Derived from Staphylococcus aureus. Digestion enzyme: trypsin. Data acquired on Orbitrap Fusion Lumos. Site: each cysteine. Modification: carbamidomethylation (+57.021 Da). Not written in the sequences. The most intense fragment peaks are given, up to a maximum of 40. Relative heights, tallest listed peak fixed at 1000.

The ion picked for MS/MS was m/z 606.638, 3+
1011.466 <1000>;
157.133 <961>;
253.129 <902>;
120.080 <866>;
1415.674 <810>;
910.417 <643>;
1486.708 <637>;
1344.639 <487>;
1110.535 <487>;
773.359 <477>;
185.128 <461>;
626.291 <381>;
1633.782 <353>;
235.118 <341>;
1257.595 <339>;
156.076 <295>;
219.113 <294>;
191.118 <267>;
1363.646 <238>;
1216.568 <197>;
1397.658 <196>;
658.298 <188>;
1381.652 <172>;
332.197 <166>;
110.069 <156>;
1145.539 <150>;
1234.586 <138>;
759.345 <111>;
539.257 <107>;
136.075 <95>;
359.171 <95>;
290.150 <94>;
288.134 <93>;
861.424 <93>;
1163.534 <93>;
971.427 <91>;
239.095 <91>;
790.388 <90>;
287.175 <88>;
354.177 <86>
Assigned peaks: {"y1": 156.08, "y2": 253.13, "y3": 354.18, "y5": 539.26, "y6": 626.29, "y7": 773.36, "y8": 910.42, "y9": 1011.47, "y10": 1110.54, "y11": 1257.60, "y12": 1344.64, "y13": 1415.67, "y14": 1486.71, "y15": 1633.78, "b2": 185.13, "b3": 332.20, "y2-H2O": 235.12, "y13-H2O": 1397.66, "a2": 157.13, "int(FA-CO)": 191.12, "int(FA)": 219.11, "int(FAA)": 290.15, "immonium H": 110.07, "immonium F": 120.08}
Best candidate: ALFAASFVTHFSGQTPH (near certain, 99%)
Modifications: none | Molecular formula: C85H120N22O23 | Bonds covered: 14 of 16 | Measured neutral mass: 1816.892 Da